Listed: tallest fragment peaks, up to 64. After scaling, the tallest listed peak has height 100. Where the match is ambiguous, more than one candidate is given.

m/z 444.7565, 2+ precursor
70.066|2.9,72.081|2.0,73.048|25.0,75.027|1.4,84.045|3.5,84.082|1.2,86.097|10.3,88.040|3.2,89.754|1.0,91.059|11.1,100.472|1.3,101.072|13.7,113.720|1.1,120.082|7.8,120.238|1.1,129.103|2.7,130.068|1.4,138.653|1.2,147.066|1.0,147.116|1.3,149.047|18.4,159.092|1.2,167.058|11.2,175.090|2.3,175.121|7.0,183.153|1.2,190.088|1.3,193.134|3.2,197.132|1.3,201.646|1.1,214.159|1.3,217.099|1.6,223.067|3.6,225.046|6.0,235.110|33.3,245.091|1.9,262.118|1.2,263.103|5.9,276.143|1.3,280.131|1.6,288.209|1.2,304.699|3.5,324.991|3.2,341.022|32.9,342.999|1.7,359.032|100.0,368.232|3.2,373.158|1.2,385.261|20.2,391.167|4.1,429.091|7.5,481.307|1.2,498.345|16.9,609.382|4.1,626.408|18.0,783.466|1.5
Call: DFQLPIR
Estimated probability: 0.80
Also possible: DFQLPLR 0.15
The I/L forms fit the peaks equally well.
Observed mass: 887.498 Da
Ions assigned (best match):
- Imm-P, 70.066
- Imm-Q-NH3, 84.045
- Imm-L/I, 86.097
- a(1), 88.040
- Imm-Q, 101.072
- Imm-F, 120.082
- y(1), 175.121
- a(2), 235.110
- b(2)-H2O, 245.091
- b(2), 263.103
- y(2), 288.209
- y(3)-NH3, 368.232
- b(3)-H2O, 373.158
- y(3), 385.261
- b(3), 391.167
- y(4), 498.345
- y(5)-NH3, 609.382
- y(5), 626.408

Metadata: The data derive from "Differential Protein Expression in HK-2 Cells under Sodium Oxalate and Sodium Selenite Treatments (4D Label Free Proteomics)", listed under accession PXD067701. This sample is of Homo sapiens origin. The sample: strain: HK-2; material: cells. Proteins were proteolysed with trypsin. Instrument and fragmentation method: Q Exactive, HCD.